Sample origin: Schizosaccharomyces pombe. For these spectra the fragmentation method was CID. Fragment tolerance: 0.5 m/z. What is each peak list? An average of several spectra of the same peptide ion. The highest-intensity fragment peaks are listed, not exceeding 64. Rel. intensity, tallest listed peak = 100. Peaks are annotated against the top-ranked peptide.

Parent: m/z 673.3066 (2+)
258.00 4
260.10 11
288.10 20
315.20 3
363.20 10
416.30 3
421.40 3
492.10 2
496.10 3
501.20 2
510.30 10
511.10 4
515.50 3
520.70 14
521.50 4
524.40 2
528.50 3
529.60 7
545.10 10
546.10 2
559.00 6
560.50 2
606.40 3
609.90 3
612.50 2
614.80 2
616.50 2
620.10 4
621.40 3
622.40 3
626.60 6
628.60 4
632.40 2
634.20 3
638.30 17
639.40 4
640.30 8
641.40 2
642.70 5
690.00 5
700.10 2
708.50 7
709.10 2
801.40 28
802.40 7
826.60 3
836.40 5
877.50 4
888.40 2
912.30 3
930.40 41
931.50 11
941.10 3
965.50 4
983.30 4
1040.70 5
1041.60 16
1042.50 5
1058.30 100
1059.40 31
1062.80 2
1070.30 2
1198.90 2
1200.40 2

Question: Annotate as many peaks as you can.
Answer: 363.20 y3 +SEK, 510.30 y4 +F, 638.30 y5 +Q, 801.40 y6 +Y, 930.40 y7 +E, 1058.30 y8 +Q, 288.10 b2 +TW, 416.30 b3 +Q, 545.10 b4 +E, 836.40 b6 +YQ, 983.30 b7 +F, 520.70 y8-H2O++, 965.50 b7-H2O, 260.10 a2, 511.10 y4 iso1, 546.10 b4 iso1, 639.40 y5 iso1, 802.40 y6 iso1, 931.50 y7 iso1, 1059.40 y8 iso1

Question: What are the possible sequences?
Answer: TWQEYQFSEK (prob. 0.99)

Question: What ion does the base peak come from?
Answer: The ion observed at m/z 1058.30 is y8. It represents the last 8 residues (QEYQFSEK), charge 1+.

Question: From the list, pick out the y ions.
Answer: y3, y4, y5, y6, y7 and y8.